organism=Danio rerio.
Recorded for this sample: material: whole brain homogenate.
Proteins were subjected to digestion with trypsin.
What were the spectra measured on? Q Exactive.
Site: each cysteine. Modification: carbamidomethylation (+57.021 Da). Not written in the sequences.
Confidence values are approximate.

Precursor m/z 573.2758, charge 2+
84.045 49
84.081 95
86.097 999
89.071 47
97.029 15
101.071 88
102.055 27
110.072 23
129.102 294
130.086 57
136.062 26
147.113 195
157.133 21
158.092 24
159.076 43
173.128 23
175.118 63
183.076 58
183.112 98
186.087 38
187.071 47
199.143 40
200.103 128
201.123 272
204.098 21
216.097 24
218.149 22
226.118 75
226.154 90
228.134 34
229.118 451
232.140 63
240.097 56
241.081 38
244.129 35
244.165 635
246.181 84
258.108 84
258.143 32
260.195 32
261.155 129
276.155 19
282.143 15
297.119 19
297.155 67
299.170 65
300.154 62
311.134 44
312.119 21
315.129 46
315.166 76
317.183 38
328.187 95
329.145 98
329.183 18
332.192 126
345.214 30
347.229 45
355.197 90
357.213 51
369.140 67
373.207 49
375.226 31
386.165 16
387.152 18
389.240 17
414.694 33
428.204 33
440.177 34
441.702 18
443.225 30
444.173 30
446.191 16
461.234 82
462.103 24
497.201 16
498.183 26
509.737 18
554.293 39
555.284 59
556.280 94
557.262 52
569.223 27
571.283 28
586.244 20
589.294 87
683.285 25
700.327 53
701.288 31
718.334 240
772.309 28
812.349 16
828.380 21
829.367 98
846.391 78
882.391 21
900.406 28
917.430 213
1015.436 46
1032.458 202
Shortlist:
1) IDAQEQEANK: high, 99%
Mods: none
Elemental formula: C46H76N14O20
Intensity explained: 64%
Bond coverage: 9 of 9
Precursor neutral mass: 1144.537 Da
Stretches of unproven order: none
Matched peaks:
immonium E-18: 84.045
immonium K-17: 84.081
immonium L/I: 86.097
immonium Q: 101.071
immonium E: 102.055
y1-18: 129.102
y1-17: 130.086
y1: 147.113
internal AN-28: 158.092
internal DA-28: 159.076
internal AN: 186.087
internal DA: 187.071
internal AQ: 200.103
a2: 201.123
b2: 229.118
internal QE-18: 240.097
y2-17: 244.129
internal QE: 258.108
y2: 261.155
b3-18: 282.143
b3: 300.154
internal AQE-18: 311.134
internal DAQ: 315.129
y3-17: 315.166
internal AQE: 329.145
y3: 332.192
internal EQE-18: 369.140
internal QEQ: 386.165
internal EQE: 387.152
y7-18^2: 414.694
y4-18: 443.225
internal DAQE: 444.173
y4: 461.234
y5-18: 571.283
y5: 589.294
y6-18: 700.327
y6: 718.334
y7-18: 828.380
y7-17: 829.367
y7: 846.391
y8-17: 900.406
y8: 917.430
y9-17: 1015.436
y9: 1032.458